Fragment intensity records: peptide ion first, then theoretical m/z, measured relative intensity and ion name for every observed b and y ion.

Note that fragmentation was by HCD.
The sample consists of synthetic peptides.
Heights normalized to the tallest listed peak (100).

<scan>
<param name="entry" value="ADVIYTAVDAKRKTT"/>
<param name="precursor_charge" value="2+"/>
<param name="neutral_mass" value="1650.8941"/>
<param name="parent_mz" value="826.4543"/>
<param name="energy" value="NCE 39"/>
<masses>187.071 286.140 349.208 399.224 505.309 545.814 627.346 633.404 704.441 819.468 918.537 989.574 1090.621 1253.685 1366.769</masses>
<heights>21 100 4 11 5 4 3 3 49 21 19 30 42 44 9</heights>
<ion>"b(2)" "b(3)" "y(3)" "b(4)" "y(4)" "y(10)++" "y(11)++" "y(5)" "y(6)" "y(7)" "y(8)" "y(9)" "y(10)" "y(11)" "y(12)"</ion>
</scan>

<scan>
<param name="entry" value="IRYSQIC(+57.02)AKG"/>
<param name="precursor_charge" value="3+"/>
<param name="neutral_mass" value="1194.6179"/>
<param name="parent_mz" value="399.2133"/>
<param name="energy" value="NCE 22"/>
<masses>204.134 218.105 260.648 270.192 274.647 275.171 324.677 338.676 381.219 433.256 435.202 461.234 463.724 520.288 541.774 548.286 648.346 676.345 761.430</masses>
<heights>10 8 2 8 10 16 17 1 3 7 100 1 1 14 7 40 72 3 8</heights>
<ion>"y(2)" "y(4)++" "b(4)++" "b(2)" "y(5)++" "y(3)" "b(5)++" "y(6)++" "b(6)++" "b(3)" "y(4)" "b(7)++" "y(8)++" "b(4)" "y(9)++" "y(5)" "b(5)" "y(6)" "b(6)"</ion>
</scan>

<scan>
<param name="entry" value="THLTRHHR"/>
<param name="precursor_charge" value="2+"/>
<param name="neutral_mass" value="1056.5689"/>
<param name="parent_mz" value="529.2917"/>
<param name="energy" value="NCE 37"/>
<masses>175.119 239.114 303.173 312.178 352.198 449.237 478.768 609.347 746.406 883.465</masses>
<heights>100 69 7 15 22 17 14 13 5 19</heights>
<ion>"y(1)" "b(2)" "y(4)++" "y(2)" "b(3)" "y(3)" "y(7)++" "b(5)" "b(6)" "b(7)"</ion>
</scan>

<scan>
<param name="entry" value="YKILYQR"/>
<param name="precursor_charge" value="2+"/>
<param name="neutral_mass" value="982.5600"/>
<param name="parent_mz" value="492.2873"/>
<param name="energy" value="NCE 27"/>
<masses>175.119 292.166 303.178 346.708 405.250 410.756 466.241 518.334 579.325 681.397 692.409 809.456 820.504</masses>
<heights>2 31 3 1 15 20 16 3 43 1 100 1 3</heights>
<ion>"y(1)" "b(2)" "y(2)" "y(5)++" "b(3)" "y(6)++" "y(3)" "b(4)" "y(4)" "b(5)" "y(5)" "b(6)" "y(6)"</ion>
</scan>

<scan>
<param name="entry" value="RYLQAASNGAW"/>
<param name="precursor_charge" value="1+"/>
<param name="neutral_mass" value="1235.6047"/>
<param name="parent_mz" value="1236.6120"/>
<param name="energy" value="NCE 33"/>
<masses>205.097 276.134 320.172 433.256 561.314 605.268 632.352 703.389 790.421 904.464 961.485 1032.522</masses>
<heights>20 11 38 52 54 11 39 36 61 65 46 100</heights>
<ion>"y(1)" "y(2)" "b(2)" "b(3)" "b(4)" "y(6)" "b(5)" "b(6)" "b(7)" "b(8)" "b(9)" "b(10)"</ion>
</scan>

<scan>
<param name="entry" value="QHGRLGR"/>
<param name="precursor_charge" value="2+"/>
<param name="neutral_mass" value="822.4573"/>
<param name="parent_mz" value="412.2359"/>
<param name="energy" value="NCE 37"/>
<masses>175.119 232.140 266.125 279.677 325.180 345.224 348.207 479.247 558.347 649.353 695.406</masses>
<heights>100 31 10 22 16 46 61 4 19 38 4</heights>
<ion>"y(1)" "y(2)" "b(2)" "y(5)++" "b(6)++" "y(3)" "y(6)++" "b(4)" "y(5)" "b(6)" "y(6)"</ion>
</scan>

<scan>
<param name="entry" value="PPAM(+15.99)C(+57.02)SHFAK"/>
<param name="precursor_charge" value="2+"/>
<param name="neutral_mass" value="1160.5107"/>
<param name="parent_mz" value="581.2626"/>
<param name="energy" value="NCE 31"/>
<masses>147.113 218.150 365.218 399.157 472.691 508.210 532.736 797.307 967.412 1064.465</masses>
<heights>11 29 17 64 50 61 100 17 12 13</heights>
<ion>"y(1)" "y(2)" "y(3)" "b(7)++" "b(8)++" "b(9)++" "y(9)++" "b(7)" "y(8)" "y(9)"</ion>
</scan>

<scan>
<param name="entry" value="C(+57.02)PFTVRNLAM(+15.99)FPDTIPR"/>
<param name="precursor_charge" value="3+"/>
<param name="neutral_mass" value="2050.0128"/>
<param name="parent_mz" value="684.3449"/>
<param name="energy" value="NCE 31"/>
<masses>175.119 258.091 272.172 349.695 385.256 405.159 423.229 438.213 486.303 494.755 506.207 530.274 601.330 603.792 605.275 698.383 723.880 761.376 773.414 823.938 845.452 875.419 897.472 945.998 988.503 992.487 1059.540 1063.524 1206.576 1290.651 1353.644</masses>
<heights>4 7 10 31 3 18 7 4 49 11 2 18 18 21 1 100 6 1 12 27 25 4 35 13 4 10 8 4 5 2 2</heights>
<ion>"y(1)" "b(2)" "y(2)" "y(6)++" "y(3)" "b(3)" "y(7)++" "b(7)++" "y(4)" "b(8)++" "b(4)" "b(9)++" "y(5)" "b(10)++" "b(5)" "y(6)" "y(12)++" "b(6)" "y(13)++" "y(14)++" "y(7)" "b(7)" "y(15)++" "y(16)++" "b(8)" "y(8)" "b(9)" "y(9)" "b(10)" "y(11)" "b(11)"</ion>
</scan>

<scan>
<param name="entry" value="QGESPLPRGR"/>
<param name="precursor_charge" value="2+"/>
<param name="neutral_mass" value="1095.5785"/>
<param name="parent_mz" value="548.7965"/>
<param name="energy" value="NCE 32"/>
<masses>175.119 186.087 232.140 315.130 348.219 391.735 402.162 456.257 461.741 484.767 485.294 612.299 695.431 782.463 911.506 922.474 968.527</masses>
<heights>26 7 10 18 22 100 3 7 4 12 14 4 20 11 5 9 5</heights>
<ion>"y(1)" "b(2)" "y(2)" "b(3)" "y(6)++" "y(7)++" "b(4)" "y(8)++" "b(9)++" "y(9)++" "y(4)" "b(6)" "y(6)" "y(7)" "y(8)" "b(9)" "y(9)"</ion>
</scan>

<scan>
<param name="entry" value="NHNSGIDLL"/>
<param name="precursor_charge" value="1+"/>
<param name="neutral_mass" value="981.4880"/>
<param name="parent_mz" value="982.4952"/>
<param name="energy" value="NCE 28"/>
<masses>252.109 366.152 453.184 510.206 623.290 731.393 738.317 851.401 868.452</masses>
<heights>97 37 40 32 69 15 100 97 28</heights>
<ion>"b(2)" "b(3)" "b(4)" "b(5)" "b(6)" "y(7)" "b(7)" "b(8)" "y(8)"</ion>
</scan>

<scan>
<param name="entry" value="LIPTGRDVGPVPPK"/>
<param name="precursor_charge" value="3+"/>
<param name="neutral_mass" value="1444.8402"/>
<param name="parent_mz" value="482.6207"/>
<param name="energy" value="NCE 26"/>
<masses>147.113 171.113 227.175 244.166 341.218 426.751 482.297 482.782 511.293 561.817 594.361 610.343</masses>
<heights>5 1 12 4 27 1 13 12 3 8 1 100</heights>
<ion>"y(1)" "y(3)++" "b(2)" "y(2)" "y(3)" "b(8)++" "b(5)" "y(9)++" "y(10)++" "y(11)++" "y(6)" "y(12)++"</ion>
</scan>

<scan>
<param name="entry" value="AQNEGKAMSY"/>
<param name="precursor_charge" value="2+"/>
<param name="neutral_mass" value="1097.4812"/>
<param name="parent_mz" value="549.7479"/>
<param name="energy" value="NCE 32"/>
<masses>182.081 200.103 269.113 314.146 350.175 400.154 443.188 450.200 471.191 514.229 599.286 628.305 656.307 699.342 785.350 830.383 899.393 917.415</masses>
<heights>75 100 77 14 1 5 6 4 2 2 10 4 57 21 25 20 97 8</heights>
<ion>"y(1)" "b(2)" "y(2)" "b(3)" "b(7)++" "y(3)" "b(4)" "y(8)++" "y(4)" "y(9)++" "y(5)" "b(6)" "y(6)" "b(7)" "y(7)" "b(8)" "y(8)" "b(9)"</ion>
</scan>